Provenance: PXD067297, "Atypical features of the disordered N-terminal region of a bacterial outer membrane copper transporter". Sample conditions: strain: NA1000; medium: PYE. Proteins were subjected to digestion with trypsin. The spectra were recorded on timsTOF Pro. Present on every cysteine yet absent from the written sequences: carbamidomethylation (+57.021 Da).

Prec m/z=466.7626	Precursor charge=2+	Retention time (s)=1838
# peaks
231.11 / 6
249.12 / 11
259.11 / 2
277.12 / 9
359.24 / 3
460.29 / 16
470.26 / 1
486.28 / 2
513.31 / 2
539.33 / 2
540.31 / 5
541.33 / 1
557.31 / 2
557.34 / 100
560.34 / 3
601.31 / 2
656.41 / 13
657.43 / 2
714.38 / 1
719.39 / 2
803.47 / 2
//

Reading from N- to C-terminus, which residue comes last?
Residue: arginine (R).

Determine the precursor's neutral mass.
931.511 Da, calculated as (m/z − 1.00728) × 2.

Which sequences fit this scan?
EFVPTLAR
Assignment confidence: 0.99
Close rivals: n/a

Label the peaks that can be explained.
249.12 a2, 259.11 b2-H2O, 277.12 b2, 359.24 y3, 460.29 y4, 539.33 y5-H2O, 540.31 y5-NH3, 557.34 y5, 656.41 y6, 803.47 y7

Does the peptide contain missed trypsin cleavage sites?
No, none.

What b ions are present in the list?
b2.

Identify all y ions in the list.
y3, y4, y5, y6 and y7.